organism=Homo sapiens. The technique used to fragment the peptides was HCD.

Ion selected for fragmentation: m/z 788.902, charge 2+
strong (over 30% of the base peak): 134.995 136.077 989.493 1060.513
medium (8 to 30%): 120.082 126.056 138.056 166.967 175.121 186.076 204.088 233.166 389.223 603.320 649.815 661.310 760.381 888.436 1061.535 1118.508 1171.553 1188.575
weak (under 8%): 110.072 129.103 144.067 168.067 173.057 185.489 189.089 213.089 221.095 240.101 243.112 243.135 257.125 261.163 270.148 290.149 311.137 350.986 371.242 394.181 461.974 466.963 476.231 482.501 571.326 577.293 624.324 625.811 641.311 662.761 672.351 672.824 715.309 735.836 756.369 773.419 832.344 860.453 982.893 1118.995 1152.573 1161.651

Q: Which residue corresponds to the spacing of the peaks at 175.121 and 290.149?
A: The separation is 115.028, consistent with aspartate (D) at residue mass 115.027.

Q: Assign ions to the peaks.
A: y1 +R = 175.121; y2 +D = 290.149; y3 +W = 476.231; y5 +NA = 661.310; y6 +V = 760.381; y7 +Q = 888.436; y8 +T = 989.493; b2 +FL = 261.163; b3 +Q = 389.223; y10-NH3 = 1171.553; y11-H2O++ = 649.815; b6-NH3 = 672.351; a2 = 233.166; imm. F = 120.082

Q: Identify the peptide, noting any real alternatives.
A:
1) FLQQATQVNAWDR (confidence 99%)

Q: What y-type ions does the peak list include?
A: y1, y2, y3, y5, y6, y7 and y8.

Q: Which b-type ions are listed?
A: b2 and b3.